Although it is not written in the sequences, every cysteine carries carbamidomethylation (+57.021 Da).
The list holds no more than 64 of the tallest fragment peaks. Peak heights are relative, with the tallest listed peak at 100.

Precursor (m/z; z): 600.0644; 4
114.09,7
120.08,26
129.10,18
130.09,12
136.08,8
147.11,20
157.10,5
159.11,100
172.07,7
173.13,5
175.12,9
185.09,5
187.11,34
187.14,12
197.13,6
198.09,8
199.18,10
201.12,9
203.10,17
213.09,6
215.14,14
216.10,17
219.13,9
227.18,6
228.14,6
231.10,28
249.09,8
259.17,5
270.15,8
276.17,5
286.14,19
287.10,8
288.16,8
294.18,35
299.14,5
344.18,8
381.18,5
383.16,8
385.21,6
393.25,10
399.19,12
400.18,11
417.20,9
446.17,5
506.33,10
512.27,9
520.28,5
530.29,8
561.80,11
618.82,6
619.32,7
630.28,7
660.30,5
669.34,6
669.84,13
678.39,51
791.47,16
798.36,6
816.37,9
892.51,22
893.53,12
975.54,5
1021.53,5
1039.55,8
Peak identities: [(120.08, "imm(F)"), (129.10, "y1-H2O"), (130.09, "y1-NH3"), (147.11, "y1"), (159.11, "a2"), (172.07, "internal NG"), (173.13, "internal VT-CO"), (187.11, "b2"), (187.14, "internal IT-CO"), (197.13, "y3(2+)"), (198.09, "internal TN-H2O"), (199.18, "internal II-CO"), (201.12, "internal VT"), (203.10, "internal TE-CO"), (213.09, "internal TE-H2O"), (215.14, "internal IT"), (216.10, "internal TN"), (227.18, "internal II"), (228.14, "internal LN"), (231.10, "internal TE"), (249.09, "internal TM(+15.99)"), (270.15, "b3-H2O"), (286.14, "internal GDI"), (287.10, "internal NGD"), (288.16, "b3"), (294.18, "y2"), (344.18, "internal TEL"), (385.21, "internal GDIV"), (393.25, "y3"), (399.19, "b4-H2O"), (400.18, "internal LNGD"), (417.20, "b4"), (506.33, "y4"), (512.27, "b5-H2O"), (520.28, "y9(2+)"), (530.29, "b5"), (561.80, "y10-H2O(2+)"), (618.82, "y11-H2O(2+)"), (619.32, "y11-NH3(2+)"), (669.34, "y12-H2O(2+)"), (669.84, "y12-NH3(2+)"), (678.39, "y6"), (791.47, "y7"), (798.36, "b8-H2O"), (816.37, "b8"), (892.51, "y8"), (1039.55, "y9")]
Potential peptides:
1) SVTELNGDIITNTM(+15.99)TLGDIVFK - 0.99
Mods: oxidation on M14
Elemental formula: C104H173N25O37S
Calculated monoisotopic mass: 2396.2145 Da
Share of listed intensity explained: 87%
Cleavages seen: 13 of 21
From protein: Fatty acid-binding protein, liver (FABP1, P07148)
Protein positions: 100-121
Stretches of unproven order: S1-V2, N6-D8, I9-T13, G17-D18

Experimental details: Organism(s): Homo sapiens. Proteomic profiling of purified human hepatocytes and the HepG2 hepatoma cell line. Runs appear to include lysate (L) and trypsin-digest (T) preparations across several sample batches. Sample conditions: method: Q Exactive, LC-MS/MS. Enzyme used for proteolysis: trypsin. The technique used to fragment the peptides was HCD.